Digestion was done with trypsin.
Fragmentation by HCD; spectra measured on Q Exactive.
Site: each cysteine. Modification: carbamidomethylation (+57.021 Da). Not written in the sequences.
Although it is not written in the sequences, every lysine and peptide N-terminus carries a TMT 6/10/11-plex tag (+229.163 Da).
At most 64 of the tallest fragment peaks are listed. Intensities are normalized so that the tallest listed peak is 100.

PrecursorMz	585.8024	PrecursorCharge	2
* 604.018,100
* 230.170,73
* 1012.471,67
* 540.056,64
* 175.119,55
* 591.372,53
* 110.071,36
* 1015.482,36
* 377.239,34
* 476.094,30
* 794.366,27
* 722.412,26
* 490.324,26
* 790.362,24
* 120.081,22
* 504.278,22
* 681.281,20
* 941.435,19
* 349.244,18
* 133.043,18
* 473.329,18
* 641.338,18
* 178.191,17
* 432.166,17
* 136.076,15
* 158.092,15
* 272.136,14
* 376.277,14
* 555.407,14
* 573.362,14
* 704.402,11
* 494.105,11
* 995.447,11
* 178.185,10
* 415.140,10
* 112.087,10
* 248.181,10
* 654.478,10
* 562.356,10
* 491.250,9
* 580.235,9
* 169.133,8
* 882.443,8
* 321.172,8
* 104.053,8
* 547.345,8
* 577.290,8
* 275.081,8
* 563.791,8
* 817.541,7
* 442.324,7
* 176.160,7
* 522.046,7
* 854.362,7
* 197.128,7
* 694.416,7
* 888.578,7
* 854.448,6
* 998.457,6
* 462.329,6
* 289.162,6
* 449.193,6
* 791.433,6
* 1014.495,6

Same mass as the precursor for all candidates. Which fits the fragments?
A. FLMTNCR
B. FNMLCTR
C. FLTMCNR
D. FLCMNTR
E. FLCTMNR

Choice C (FLTMCNR). b and y ions matched in the spectrum: 7 for A, 3 for B, 11 for C, 5 for D and 7 for E.

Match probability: 0.99
Assignments: imm. M 104.053 | imm. R-NH3 112.087 | imm. F 120.081 | imm. C(cam) 133.043 | y1-NH3+ 158.092 | y1+ 175.119 | intact tag 230.170 | y2-NH3+ 272.136 | y2+ 289.162 | a1+ 349.244 | b1+ 377.239 | y3-NH3+ 432.166 | y3+ 449.193 | a2+ 462.329 | b2+ 490.324 | b3-H2O+ 573.362 | precursor-NH3++ 577.290 | y4+ 580.235 | b3+ 591.372 | y5+ 681.281 | a4+ 694.416 | b4-H2O+ 704.402 | b4+ 722.412 | y6+ 794.366 | a5+ 854.448 | b5+ 882.443